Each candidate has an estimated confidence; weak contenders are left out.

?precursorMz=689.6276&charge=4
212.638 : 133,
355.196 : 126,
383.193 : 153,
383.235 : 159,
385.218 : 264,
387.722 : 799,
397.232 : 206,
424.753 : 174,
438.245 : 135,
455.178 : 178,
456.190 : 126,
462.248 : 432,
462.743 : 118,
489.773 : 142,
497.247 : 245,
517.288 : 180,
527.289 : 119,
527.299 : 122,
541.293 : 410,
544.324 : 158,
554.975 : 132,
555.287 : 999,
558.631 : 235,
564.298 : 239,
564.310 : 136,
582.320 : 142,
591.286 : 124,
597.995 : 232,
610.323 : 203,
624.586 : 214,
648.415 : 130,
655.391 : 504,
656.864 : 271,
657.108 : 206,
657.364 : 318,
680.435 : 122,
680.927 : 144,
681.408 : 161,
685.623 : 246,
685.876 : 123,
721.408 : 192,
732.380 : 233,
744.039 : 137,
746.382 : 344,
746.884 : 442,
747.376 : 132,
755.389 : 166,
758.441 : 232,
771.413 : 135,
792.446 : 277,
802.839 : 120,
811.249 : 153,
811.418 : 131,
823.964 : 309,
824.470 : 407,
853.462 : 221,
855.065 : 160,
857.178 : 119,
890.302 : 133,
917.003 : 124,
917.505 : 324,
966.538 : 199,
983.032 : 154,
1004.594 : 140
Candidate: RLDAAKHMWPGDIKAVLDKLHNLN
Certainty: 0.99
Precursor error: +2.2 ppm; Intensity explained: 50%; Observed mass: 2754.481 Da; Residues the ladder does not order: R1-D3, G11-I13, K14-A15, D18-K19, H21-N24
Assigned peaks:
497.247 → y4
610.323 → y5
853.462 → y7
966.538 → y8
517.288 → y14+++
823.964 → y15++
917.003 → y16++
385.218 → b3
527.289 → b5
655.391 → b6
792.446 → b7
462.248 → b8++
555.287 → b9++
746.382 → b13++
564.298 → b15+++
721.408 → y6-NH3
438.245 → b4-H2O
387.722 → b7-H2O++
383.193 → int PGDI
456.190 → int WPGD
582.320 → int PGDIKA
746.884 → b13++ isotope
824.470 → y15++ isotope

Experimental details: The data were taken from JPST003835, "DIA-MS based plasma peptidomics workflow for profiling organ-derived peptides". Sample organism: Mus musculus. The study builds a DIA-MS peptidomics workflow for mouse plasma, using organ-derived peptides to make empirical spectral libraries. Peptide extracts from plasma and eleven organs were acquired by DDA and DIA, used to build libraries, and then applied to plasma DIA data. Recorded for this sample: material: pancreas; extract: endogenous peptide extract. Digestion enzyme: none used. The instrument in this experiment was timsTOF HT.